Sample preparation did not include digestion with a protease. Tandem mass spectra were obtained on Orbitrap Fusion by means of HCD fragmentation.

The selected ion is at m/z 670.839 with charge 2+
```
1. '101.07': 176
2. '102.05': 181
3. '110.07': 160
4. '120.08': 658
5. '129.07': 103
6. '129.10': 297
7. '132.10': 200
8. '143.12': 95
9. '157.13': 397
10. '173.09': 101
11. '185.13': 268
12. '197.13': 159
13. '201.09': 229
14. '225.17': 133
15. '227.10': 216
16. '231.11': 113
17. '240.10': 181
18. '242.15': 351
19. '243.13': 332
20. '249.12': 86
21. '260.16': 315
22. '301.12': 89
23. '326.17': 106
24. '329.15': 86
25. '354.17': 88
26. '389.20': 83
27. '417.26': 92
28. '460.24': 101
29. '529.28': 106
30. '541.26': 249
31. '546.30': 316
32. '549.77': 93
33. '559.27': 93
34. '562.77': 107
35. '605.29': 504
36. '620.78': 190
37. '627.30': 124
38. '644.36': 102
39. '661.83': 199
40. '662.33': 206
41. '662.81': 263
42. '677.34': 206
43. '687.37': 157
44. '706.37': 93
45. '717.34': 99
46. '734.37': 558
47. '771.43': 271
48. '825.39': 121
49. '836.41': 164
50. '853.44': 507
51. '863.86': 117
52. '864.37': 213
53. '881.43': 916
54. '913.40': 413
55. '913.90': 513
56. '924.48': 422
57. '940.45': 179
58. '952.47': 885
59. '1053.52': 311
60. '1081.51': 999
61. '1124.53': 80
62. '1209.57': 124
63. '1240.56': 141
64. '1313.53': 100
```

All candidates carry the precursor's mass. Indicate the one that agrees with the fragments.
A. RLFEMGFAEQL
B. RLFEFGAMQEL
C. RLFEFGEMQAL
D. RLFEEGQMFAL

Option: A; peptide: RLFEMGFAEQL.

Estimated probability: 99%
Annotation:
ion	m/z
imm. Q	101.07
imm. E	102.05
imm. F	120.08
y1	132.10
internal-AE-CO	173.09
internal-AE	201.09
y2-H2O	242.15
y2-NH3	243.13
y2	260.16
internal-AEQ	329.15
y3	389.20
b3	417.26
y4	460.24
b4-NH3	529.28
b9++	541.26
b4	546.30
b10++	605.29
parent-H2O++	661.83
parent-NH3++	662.33
b5	677.34
a6	706.37
b6-NH3	717.34
b6	734.37
a7	853.44
b7	881.43
a8	924.48
b8	952.47
a9	1053.52
b9	1081.51
b10	1209.57